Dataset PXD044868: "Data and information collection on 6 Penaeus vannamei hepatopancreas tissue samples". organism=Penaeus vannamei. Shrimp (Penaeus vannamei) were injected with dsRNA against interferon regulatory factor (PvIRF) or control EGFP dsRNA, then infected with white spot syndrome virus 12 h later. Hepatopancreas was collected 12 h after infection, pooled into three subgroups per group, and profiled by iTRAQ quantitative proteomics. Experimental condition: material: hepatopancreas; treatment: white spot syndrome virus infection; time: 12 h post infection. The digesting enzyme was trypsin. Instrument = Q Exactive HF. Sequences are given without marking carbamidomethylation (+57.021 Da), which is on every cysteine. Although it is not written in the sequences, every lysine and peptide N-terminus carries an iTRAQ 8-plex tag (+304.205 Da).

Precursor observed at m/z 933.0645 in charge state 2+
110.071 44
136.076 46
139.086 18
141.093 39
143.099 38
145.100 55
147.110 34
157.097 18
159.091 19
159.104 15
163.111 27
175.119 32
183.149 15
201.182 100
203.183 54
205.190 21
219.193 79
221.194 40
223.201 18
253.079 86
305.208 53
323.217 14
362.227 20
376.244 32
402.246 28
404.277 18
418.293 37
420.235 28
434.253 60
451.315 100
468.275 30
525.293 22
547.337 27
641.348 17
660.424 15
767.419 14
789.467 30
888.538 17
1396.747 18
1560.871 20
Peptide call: EILEVNLEAVK 0.99
PTMs: only the fixed ones | Chemical formula: C70[13C]14H145N19[15N]2O25 | Monoisotopic mass: 1864.1131 Da | Share of listed intensity explained: 18% | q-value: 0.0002 | Source protein: Uncharacterized protein (C7M84_011187, A0A423T266) | Residues: 13-23 | Species: Penaeus vannamei
Annotated peaks: 451.315 is y1; 434.253 is b1; 547.337 is b2; 660.424 is b3; 789.467 is b4; 888.538 is b5